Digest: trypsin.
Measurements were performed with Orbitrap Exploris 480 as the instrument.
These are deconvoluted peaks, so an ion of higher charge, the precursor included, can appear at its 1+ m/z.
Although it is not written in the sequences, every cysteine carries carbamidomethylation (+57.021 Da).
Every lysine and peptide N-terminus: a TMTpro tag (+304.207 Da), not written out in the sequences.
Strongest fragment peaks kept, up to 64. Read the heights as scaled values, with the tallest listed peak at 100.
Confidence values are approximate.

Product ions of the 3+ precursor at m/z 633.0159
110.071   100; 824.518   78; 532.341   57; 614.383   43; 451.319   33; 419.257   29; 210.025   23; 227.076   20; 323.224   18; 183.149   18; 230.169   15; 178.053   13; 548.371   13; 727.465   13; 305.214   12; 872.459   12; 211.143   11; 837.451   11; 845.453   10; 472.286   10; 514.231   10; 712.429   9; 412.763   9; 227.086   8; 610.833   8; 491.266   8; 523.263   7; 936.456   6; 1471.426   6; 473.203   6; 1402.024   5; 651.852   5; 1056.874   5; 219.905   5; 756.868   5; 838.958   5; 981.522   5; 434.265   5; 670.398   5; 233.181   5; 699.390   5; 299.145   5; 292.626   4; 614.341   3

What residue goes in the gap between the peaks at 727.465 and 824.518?
They sit 97.053 apart, and that matches proline (P) (residue mass 97.053).

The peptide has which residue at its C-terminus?
K, lysine.

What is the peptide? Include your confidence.
NLPM(ox)CHPLYK
Certainty: 0.99

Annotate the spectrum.
y1 at 451.319; y2 at 614.383; y3 at 727.465; y4 at 824.518; y4²⁺ at 412.763; b1 at 419.257; b2 at 532.341; b5 at 936.456; b4-CH4SO at 712.429; b5-CH4SO at 872.459; int. LP-CO at 183.149; int. LP at 211.143; imm. H at 110.071; whole tag at 305.214

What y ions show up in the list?
y1, y2, y3 and y4.

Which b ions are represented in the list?
b1, b2 and b5.